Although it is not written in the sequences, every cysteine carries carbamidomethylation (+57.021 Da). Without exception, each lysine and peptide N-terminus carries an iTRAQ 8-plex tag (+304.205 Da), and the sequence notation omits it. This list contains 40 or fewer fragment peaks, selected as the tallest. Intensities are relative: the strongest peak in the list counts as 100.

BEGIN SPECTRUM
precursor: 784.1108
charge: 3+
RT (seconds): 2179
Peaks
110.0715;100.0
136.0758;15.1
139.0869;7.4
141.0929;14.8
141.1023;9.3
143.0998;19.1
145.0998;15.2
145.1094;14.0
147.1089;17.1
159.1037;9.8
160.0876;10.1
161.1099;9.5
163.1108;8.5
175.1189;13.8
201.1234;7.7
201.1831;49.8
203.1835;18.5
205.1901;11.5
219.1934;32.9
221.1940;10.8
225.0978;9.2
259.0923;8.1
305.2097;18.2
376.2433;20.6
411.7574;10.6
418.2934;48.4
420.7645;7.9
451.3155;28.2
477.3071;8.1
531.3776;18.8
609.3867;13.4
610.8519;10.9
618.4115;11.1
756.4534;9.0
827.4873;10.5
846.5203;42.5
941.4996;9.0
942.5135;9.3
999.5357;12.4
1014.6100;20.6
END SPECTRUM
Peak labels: 451.3155 (y1), 609.3867 (y3), 756.4534 (y4), 827.4873 (y5), 942.5135 (y6), 999.5357 (y7), 418.2934 (b1), 531.3776 (b2), 618.4115 (b3), 846.5203 (b5), 1014.6100 (b7), 610.8519 (b9-H2O++), 941.4996 (b16-H2O++), 201.1234 (internal-IS), 225.0978 (internal-HS), 110.0715 (H immonium), 305.2097 (cleaved tag)
First choice: IISIDPAHSLGDAFGTK, very high, 99%
Mods: only the fixed ones; Precursor error: -2.0 ppm; Backbone bonds with an ion: 11 of 16; From protein: ATPase GET3 (get3, B0JPL9); Protein positions: 363-379; Measured neutral mass: 2349.311 Da

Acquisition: The biological material was derived from Microcystis aeruginosa. Conditions of this sample: strain: FACHB-905; material: cells; medium: BG-11 with varied phosphorus; time: 7 days; mixed conditions: phosphorus 5.4 mg/L (2 replicates), 0.054 mg/L (3 replicates), 0 mg/L (3 replicates); fraction: SCX fraction 10. Protein cleavage by trypsin. MS instrument: Q Exactive HF | fragmentation: HCD.